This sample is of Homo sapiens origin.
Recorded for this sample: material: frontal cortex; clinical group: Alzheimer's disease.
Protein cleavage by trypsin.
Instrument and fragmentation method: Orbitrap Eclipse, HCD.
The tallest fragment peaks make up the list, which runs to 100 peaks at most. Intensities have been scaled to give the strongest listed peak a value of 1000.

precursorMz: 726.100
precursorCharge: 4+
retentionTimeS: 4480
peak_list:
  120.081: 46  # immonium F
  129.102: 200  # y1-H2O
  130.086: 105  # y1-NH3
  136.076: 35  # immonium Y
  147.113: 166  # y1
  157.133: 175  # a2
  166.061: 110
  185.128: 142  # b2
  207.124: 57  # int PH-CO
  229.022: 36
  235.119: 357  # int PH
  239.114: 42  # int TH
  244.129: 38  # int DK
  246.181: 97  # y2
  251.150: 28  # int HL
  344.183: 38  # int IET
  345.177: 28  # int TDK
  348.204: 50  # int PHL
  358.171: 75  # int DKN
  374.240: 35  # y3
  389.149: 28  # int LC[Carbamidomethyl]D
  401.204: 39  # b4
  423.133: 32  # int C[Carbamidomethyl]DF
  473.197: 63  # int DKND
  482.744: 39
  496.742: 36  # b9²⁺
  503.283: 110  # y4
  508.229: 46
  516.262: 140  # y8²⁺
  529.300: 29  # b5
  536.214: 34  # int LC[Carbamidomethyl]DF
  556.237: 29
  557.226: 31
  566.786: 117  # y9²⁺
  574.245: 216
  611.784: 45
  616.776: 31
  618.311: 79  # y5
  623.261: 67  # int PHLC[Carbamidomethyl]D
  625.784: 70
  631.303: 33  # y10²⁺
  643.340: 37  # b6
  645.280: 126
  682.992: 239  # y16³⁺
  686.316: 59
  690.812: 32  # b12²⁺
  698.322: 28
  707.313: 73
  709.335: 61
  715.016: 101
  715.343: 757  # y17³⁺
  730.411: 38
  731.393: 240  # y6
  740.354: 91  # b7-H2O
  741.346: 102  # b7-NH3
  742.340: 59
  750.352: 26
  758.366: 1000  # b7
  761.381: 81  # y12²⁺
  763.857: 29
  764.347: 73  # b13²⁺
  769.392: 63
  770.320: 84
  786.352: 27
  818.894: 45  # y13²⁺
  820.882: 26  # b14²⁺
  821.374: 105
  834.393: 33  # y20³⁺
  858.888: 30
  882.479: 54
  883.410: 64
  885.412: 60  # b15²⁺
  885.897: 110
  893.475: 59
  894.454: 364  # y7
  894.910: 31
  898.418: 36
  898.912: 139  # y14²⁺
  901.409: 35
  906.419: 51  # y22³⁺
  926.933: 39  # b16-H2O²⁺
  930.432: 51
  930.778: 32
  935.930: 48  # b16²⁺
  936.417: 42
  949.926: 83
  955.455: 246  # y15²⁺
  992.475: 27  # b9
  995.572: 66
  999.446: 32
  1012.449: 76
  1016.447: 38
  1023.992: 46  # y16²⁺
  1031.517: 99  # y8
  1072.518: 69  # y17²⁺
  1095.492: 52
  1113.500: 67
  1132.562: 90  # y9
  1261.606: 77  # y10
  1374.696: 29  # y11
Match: LATDKNDPHLC[Carbamidomethyl]DFIETHYLN[Deamidated]EQVK (prob. 99%)
PTMs: carbamidomethylation on C11 and deamidation on N20
Molecular formula: C127H193N33O43S
Calculated mass: 2900.3651 Da
Source protein: Ferritin heavy chain (FTH1, P02794)
Measured neutral mass: 2900.371 Da